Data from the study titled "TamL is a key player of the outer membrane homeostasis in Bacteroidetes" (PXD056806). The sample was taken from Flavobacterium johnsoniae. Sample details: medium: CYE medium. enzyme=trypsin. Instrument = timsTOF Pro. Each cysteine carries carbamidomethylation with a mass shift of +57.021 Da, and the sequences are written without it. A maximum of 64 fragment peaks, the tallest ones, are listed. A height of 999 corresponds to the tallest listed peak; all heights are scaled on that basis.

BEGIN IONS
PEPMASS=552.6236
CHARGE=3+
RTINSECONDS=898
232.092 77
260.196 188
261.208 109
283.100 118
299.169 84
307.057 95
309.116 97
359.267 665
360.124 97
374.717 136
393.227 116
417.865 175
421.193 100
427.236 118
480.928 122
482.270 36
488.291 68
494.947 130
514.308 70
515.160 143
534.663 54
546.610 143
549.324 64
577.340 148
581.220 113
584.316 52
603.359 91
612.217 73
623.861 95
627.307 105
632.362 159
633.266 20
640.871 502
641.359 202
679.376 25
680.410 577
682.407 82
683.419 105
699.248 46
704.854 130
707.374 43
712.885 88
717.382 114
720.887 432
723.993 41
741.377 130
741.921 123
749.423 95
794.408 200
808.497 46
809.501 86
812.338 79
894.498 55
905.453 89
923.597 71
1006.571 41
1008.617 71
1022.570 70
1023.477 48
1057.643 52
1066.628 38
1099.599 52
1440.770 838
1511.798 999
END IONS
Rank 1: GSACQSGSIKPSHVLK (99%)
Modified residues: only the fixed ones
Monoisotopic mass: 1654.8461 Da
Error: +1.7 ppm
Observed mass: 1654.849 Da
Identified fragments:
| m/z | ion |
|---|---|
| 260.196 | y2 |
| 359.267 | y3 |
| 680.410 | y6 |
| 808.497 | y7 |
| 1008.617 | y9 |
| 640.871 | y12²⁺ |
| 1440.770 | y13 |
| 720.887 | y13²⁺ |
| 480.928 | y13³⁺ |
| 1511.798 | y14 |
| 632.362 | y12-NH3²⁺ |
| 546.610 | p-H2O³⁺ |
| 232.092 | int. SGS |